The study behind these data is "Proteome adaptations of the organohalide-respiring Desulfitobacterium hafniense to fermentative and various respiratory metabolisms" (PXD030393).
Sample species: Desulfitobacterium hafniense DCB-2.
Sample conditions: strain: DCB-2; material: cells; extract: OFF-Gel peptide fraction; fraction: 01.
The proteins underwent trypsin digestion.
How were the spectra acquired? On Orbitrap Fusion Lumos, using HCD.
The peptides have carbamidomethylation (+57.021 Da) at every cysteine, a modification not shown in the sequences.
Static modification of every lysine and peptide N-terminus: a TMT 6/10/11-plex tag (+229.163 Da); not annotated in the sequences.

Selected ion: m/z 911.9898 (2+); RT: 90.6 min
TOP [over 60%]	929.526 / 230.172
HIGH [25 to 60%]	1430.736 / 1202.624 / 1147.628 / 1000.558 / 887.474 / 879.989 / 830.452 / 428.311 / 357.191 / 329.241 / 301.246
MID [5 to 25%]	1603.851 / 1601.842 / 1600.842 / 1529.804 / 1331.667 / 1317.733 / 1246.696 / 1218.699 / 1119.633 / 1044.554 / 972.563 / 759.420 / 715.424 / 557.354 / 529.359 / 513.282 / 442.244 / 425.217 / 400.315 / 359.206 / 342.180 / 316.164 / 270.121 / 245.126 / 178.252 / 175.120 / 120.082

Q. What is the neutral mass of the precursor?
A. 1821.965 Da, i.e. (m/z − 1.00728) × 2.

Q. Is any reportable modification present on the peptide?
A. Yes. Present: deamidation on N6 and oxidation on M12.

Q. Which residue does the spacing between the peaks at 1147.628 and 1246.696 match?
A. A residue mass of 99.068, that of valine (V), matches the observed gap of 99.068.

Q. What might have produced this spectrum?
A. VVEGTN[+0.9840]GLFVAM[+15.9949]PSR
Assignment confidence: very high, 98%

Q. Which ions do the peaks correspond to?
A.
- whole tag, 230.172
- y9-CH4SO, 929.526
- b1, 329.241
- precursor-CH4SO^2+, 879.989
- a1, 301.246
- b8, 1000.558
- b7, 887.474
- b6, 830.452
- y14-CH4SO, 1430.736
- y12-CH4SO, 1202.624
- b9, 1147.628
- b2, 428.311
- y13-CH4SO, 1331.667
- y3-NH3, 342.180
- b3, 557.354
- y1, 175.120
- y3, 359.206
- b10, 1246.696
- imm. F, 120.082
- a8, 972.563
- y4-CH4SO, 442.244
- a9, 1119.633
- y5-CH4SO, 513.282
- y10-CH4SO, 1044.554
- a2, 400.315
- b11, 1317.733
- y2-NH3, 245.126
- a10, 1218.699
- y7-CH4SO, 759.420
- b5, 715.424
- a3, 529.359